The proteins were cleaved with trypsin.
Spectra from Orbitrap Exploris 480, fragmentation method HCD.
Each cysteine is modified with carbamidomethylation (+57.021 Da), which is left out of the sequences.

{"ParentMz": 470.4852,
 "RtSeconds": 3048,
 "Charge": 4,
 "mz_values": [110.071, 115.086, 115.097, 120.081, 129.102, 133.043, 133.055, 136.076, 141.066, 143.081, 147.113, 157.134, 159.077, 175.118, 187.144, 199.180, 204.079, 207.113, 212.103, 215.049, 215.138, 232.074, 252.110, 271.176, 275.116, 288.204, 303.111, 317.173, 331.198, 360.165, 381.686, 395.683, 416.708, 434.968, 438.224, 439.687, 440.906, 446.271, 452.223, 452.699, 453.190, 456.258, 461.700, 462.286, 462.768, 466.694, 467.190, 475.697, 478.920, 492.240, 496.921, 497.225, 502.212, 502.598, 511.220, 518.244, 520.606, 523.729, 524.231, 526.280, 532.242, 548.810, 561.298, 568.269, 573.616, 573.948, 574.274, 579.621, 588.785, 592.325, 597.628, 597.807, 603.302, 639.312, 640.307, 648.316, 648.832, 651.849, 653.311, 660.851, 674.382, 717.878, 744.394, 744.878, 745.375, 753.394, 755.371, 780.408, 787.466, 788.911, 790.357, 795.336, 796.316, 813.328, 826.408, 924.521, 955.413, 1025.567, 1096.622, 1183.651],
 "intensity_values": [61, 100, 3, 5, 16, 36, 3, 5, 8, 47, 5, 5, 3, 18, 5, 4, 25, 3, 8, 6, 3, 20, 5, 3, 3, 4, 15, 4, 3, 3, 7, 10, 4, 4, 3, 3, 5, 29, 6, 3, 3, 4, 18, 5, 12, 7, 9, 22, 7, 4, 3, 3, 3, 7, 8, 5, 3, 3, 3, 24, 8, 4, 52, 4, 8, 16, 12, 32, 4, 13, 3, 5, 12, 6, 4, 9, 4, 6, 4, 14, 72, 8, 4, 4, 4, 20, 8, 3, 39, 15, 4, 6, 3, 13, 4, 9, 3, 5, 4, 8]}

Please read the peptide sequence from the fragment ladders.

The precursor at m/z 470.4852, charge 4+, has a neutral mass of 1877.912 Da.

From a start of water plus a proton (19.018), the y ions read from the C-terminal end:
y1 175.118: +156.100 = R
y2 288.204: +113.086 = L/I
y4 446.271: +158.067 = tentatively A + S, or G + T, order unknown
y5 561.298: +115.027 = D
y6 674.382: +113.084 = L/I
y7 787.466: +113.084 = L/I
y8 924.521: +137.055 = H
y9 1025.567: +101.046 = T
y10 1096.622: +71.055 = A
y11 1183.651: +87.029 = S
Taking the last y ion from MH+ leaves 695.27 = a gap, left open

From a start of one proton (1.007), the b ions read from the N-terminal end:
b2 143.081: +142.074 = possibly A + A
b3 303.111: +160.030 = C(+57.02)
b? 955.413: +652.302 = a gap, left open

Joining the ladders at b 303.111 and y 1183.651: 393.16 = a gap, left open

Reading, N- to C-terminus: (142.074 Da)C(393.16 Da)SATHLLD(158.067 Da)LR (unresolved stretches are given as masses). Each L may be isoleucine.

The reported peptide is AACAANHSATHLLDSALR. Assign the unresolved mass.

142.074 = AA (calculated 142.074)
393.16 = AANH (calculated 393.176)
158.067 = SA (calculated 158.069)
Calculated mass 1877.917 Da; observed 1877.912 Da.

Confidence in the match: near certain
Annotated peaks: 115.086 (a2) | 674.382 (y6) | 110.071 (imm H) | 561.298 (y5) | 143.081 (b2) | 787.466 (y7) | 133.043 (imm C(cam)) | 579.621 (y16^3) | 446.271 (y4) | 204.079 (AC-CO internal) | 526.280 (y15^3) | 232.074 (AC internal) | 753.394 (y14^2) | 175.118 (y1) | 788.911 (y15^2) | 303.111 (b3) | 660.851 (y12^2) | 592.325 (y11^2) | 462.768 (y8^2) | 603.302 (y17^3) | 924.521 (y8) | 141.066 (SA-H2O internal) | 717.878 (y13^2) | 1183.651 (y11) | 502.598 (y14^3) | 478.920 (y13^3) | 651.849 (y12-H2O^2) | 440.906 (y12^3) | 252.110 (NH internal) | 1025.567 (y9) | 288.204 (y2) | 1096.622 (y10) | 745.375 (y14-NH3^2+i) | 744.878 (y14-NH3^2) | 548.810 (y10^2) | 744.394 (y14-H2O^2) | 434.968 (y16^4) | 159.077 (SA internal) | 271.176 (y2-NH3) | 955.413 (b10) | 780.408 (y15-NH3^2) | 275.116 (a3)